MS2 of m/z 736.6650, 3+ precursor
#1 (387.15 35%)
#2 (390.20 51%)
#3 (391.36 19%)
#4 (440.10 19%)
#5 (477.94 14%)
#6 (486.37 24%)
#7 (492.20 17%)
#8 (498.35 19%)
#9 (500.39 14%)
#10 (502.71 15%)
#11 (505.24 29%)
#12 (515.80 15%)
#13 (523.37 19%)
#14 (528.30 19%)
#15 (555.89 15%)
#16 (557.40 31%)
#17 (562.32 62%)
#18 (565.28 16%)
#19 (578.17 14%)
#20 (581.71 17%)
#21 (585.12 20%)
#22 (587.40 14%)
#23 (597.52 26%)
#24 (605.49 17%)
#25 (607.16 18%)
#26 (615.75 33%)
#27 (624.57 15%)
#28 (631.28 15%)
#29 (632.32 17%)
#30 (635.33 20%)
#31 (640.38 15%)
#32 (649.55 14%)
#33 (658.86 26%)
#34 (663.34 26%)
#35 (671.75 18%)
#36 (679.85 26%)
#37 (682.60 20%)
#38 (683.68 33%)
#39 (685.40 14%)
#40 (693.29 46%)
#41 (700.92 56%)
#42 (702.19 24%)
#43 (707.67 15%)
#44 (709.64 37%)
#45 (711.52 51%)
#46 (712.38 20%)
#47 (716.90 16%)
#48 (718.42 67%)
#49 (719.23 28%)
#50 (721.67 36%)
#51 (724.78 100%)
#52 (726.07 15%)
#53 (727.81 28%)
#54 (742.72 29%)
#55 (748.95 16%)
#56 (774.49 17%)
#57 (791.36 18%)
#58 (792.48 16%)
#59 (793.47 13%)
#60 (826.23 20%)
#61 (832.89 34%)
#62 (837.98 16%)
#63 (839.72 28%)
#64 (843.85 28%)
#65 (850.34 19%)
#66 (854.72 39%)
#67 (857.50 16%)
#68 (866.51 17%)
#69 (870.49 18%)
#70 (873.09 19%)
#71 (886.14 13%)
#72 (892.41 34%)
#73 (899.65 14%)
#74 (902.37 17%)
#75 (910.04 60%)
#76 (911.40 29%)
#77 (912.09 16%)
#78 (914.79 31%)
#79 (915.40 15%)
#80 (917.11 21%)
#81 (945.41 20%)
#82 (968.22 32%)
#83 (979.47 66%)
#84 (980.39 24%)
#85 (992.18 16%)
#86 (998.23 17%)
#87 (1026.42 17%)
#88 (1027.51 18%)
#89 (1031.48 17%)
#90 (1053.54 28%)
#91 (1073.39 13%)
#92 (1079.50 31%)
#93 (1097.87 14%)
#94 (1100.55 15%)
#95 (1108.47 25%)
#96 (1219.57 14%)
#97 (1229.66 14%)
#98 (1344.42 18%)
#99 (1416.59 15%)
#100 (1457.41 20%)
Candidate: RDDLGKGDNEESTQTGN(deam)AGSR, 99%
Mods: deamidation on N17 | Formula: C84H138N30O40 | Theoretical neutral mass: 2206.9687 Da | Precursor error: +2.0 ppm | Intensity explained: 31% | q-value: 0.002 | Residues whose order the peaks leave open: G7-D8, G19-R21
Assignments:
y4 390.20
y5 505.24
y6 562.32
y7 663.34
y8 791.36
y9 892.41
y10 979.47
y11 1108.47
y17^2+ 854.72
y18^2+ 911.40
y20^2+ 1026.42
b3 387.15
b5 557.40
b6 685.40
b8 857.50
b9^2+ 486.37
b10 1100.55
b11^2+ 615.75
b12^2+ 658.86
b13^2+ 709.64
b17^2+ 910.04
b18^2+ 945.41
y4 isotope 391.36
y10 isotope 980.39

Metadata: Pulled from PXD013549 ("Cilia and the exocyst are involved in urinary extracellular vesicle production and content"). In terms of species, the sample is from Canis lupus familiaris. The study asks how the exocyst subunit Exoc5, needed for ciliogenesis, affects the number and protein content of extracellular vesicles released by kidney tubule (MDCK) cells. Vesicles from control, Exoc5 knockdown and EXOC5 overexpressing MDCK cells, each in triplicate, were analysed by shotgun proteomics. Recorded for this sample: strain: MDCK; material: extracellular vesicles from conditioned medium; medium: MEM with 5% exosome-depleted FBS; extract: ultracentrifugation pellet, tryptic digest. Digest: trypsin. Run on LTQ Orbitrap Elite. Fragment tolerance: 0.5 m/z.